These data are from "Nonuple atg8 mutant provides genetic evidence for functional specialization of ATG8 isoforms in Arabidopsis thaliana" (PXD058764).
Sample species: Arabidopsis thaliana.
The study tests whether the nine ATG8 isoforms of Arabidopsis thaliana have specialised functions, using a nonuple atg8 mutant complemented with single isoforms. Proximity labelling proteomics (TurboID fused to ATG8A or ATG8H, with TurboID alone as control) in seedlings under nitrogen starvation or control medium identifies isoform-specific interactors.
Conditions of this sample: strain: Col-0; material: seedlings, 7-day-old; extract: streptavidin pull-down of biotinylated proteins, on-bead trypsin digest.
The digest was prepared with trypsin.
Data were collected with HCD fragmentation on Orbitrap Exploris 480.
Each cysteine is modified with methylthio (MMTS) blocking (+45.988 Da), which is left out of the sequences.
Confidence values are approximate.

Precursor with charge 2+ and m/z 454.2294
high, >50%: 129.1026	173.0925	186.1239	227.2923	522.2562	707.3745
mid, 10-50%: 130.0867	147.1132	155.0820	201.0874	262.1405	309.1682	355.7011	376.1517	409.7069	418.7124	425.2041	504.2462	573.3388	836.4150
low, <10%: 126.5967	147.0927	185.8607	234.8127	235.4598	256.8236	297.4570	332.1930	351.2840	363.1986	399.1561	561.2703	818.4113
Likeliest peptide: AEGKPYDK
Conf.: 0.99
Mods: none
Mass error: -0.5 ppm
Matched intensity: 73%
Bonds covered: 6 of 7
Order not shown by the fragments: G3-K4
Explained peaks:
y1: 147.1132
y2: 262.1405
y3: 425.2041
y4: 522.2562
y6: 707.3745
y7: 836.4150
y7++: 418.7124
b2: 201.0874
y1-H2O: 129.1026
y1-NH3: 130.0867
y4-H2O: 504.2462
y7-H2O: 818.4113
y7-H2O++: 409.7069
a2: 173.0925
int. GK: 186.1239
int. PYD: 376.1517